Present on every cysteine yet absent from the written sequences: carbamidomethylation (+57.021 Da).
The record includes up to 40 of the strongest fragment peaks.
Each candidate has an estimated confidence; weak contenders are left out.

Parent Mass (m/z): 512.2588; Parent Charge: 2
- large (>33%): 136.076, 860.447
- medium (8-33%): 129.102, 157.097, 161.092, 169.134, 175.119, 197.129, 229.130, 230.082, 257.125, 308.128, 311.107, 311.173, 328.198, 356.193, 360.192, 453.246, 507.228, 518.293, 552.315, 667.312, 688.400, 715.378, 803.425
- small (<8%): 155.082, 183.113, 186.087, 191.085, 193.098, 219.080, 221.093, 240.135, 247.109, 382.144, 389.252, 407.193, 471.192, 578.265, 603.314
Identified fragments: y1 175.119 | y3 389.252 | y4 518.293 | y6 688.400 | y7 803.425 | y8 860.447 | b2 221.093 | a2 193.098 | a3 308.128 | imm Y 136.076
First choice: YGDGIQ[Deamidated]LTR (confident, 99%)
Modified residues: deamidation on Q6
Elemental formula: C44H70N12O16
Monoisotopic mass: 1022.5033 Da
Mass error: -0.2 ppm
Backbone bonds with an ion: 6 of 8
Source protein: Desmoplakin (DSP, P15924)
Location: 95-103
Species: Homo sapiens
Order not fixed by the main ion series: G4-I5, L7-T8

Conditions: The sample under study is from Homo sapiens. Recorded for this sample: material: stimulated saliva; extract: LysC and trypsin digest; method: nano-LC C18 reversed phase, Q Exactive HF, top12 DDA HCD. The protease here was trypsin. The peptide ions were fragmented by HCD.